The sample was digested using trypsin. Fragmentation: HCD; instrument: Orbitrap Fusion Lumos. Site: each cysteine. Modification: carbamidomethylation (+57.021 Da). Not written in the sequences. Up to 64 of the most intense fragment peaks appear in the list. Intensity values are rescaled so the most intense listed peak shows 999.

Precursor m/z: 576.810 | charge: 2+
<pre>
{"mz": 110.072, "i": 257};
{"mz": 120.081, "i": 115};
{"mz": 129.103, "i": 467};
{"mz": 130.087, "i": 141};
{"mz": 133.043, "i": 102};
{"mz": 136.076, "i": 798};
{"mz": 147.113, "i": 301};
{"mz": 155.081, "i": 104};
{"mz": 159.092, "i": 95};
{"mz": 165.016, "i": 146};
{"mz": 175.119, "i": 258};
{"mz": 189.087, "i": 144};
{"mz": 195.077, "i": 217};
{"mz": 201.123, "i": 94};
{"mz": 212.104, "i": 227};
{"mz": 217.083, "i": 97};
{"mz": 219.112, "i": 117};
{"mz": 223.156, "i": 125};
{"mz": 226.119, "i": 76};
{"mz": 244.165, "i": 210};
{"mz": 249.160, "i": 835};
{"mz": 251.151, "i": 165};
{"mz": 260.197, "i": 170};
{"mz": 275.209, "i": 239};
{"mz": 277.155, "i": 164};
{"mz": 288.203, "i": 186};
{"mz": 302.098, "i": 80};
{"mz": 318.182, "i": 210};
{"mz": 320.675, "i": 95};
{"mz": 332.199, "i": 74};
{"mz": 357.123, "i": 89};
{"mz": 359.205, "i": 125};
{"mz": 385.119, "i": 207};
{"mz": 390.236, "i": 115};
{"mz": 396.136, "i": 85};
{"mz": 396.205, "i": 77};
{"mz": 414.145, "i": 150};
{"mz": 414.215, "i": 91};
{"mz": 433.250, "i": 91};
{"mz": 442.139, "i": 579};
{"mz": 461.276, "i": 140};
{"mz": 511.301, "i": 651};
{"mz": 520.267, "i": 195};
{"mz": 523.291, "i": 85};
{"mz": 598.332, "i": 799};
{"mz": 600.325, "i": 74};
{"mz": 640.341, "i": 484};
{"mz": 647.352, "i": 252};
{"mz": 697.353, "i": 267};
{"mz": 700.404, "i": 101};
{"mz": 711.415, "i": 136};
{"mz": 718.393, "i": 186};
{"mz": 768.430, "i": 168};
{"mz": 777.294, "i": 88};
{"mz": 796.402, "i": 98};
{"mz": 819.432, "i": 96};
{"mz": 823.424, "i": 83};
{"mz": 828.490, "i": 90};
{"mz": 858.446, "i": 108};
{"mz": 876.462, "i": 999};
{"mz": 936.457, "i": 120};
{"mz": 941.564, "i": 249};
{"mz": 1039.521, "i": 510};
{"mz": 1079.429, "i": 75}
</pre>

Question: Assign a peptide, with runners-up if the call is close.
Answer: {"IYGTAWADKK": 0.99}

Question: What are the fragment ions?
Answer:
129.10,y1-18
130.09,y1-17
136.08,imm Y
147.11,y1
159.09,imm W
249.16,a2
275.21,y2
277.16,b2
390.24,y3
461.28,y4
520.27,y9^2
647.35,y5
718.39,y6
819.43,y7
858.45,y8-18
876.46,y8
1039.52,y9